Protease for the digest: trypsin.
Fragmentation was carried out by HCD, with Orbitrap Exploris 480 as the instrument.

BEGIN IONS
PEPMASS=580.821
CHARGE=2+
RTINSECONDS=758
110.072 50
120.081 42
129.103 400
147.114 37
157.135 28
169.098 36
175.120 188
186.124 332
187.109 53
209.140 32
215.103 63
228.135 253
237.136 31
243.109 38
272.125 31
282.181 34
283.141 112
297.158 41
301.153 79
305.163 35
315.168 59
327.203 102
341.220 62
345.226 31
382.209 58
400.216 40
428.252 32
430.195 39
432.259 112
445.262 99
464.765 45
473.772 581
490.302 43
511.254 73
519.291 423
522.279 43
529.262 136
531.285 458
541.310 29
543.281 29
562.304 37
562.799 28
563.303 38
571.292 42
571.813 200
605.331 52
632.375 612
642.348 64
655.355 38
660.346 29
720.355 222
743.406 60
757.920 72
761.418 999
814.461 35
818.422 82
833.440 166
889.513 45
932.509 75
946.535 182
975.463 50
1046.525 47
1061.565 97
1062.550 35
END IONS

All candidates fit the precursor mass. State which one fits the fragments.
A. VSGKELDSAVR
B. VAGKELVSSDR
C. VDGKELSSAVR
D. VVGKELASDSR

Best fit: C

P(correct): 99%
Ion assignments: y1 = 175.12 | int. GK = 186.12 | a2 = 187.11 | b2 = 215.10 | b3 = 272.13 | int. GKE-H2O = 297.16 | int. DGK = 301.15 | int. GKE = 315.17 | y3 = 345.23 | b4-H2O = 382.21 | b4 = 400.22 | int. GKEL = 428.25 | int. DGKE = 430.20 | y4 = 432.26 | y8²⁺ = 445.26 | y9-H2O²⁺ = 464.77 | y9²⁺ = 473.77 | b5-H2O = 511.25 | y5 = 519.29 | y10-H2O²⁺ = 522.28 | b5 = 529.26 | y10²⁺ = 531.29 | prec-H2O²⁺ = 571.81 | y6 = 632.38 | b6 = 642.35 | y7-H2O = 743.41 | y7 = 761.42 | y8 = 889.51 | y9 = 946.54 | y10 = 1061.57